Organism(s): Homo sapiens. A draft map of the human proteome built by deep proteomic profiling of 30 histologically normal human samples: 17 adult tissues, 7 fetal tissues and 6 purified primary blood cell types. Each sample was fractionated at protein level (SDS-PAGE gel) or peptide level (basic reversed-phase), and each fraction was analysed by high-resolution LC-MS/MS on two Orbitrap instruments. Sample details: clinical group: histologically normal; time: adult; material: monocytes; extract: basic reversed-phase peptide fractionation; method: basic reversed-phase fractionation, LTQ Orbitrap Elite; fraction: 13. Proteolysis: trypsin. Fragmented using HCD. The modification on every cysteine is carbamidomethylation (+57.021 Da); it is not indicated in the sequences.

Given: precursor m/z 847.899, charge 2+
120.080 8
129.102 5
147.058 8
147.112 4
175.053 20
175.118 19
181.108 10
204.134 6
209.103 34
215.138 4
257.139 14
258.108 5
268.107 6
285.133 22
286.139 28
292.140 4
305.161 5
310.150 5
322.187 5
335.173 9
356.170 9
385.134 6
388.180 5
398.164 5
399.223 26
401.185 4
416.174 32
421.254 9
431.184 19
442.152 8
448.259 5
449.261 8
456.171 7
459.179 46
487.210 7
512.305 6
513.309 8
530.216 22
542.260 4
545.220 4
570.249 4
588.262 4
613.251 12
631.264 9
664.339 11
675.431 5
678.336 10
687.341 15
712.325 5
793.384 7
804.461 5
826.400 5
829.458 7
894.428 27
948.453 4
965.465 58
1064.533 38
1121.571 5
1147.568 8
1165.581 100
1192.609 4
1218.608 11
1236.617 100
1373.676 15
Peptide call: [+43.0058]-MFHATVATENEVFR (prob. 99%)
Calculated mass: 1693.7882 Da; Backbone bonds with an ion: 12 of 13; Measured neutral mass: 1693.783 Da
Annotation:
120.08 → immonium F
147.06 → a1
175.05 → b1
175.12 → y1
181.11 → int. HA-CO
209.10 → int. HA
257.14 → int. FH-CO
285.13 → int. FH
292.14 → int. HAT-H2O
305.16 → y2-NH3
310.15 → int. HAT
322.19 → y2
356.17 → int. FHA
401.19 → b7++
416.17 → int. ATEN
421.25 → y3
431.18 → a3
459.18 → b3
530.22 → b4
613.25 → b5-H2O
631.26 → b5
664.34 → y5
678.34 → y12-H2O++
687.34 → y12++
712.33 → b6-H2O
793.38 → y6
894.43 → y7
965.47 → y8
1064.53 → y9
1147.57 → y10-H2O
1165.58 → y10
1218.61 → y11-H2O
1236.62 → y11
1373.68 → y12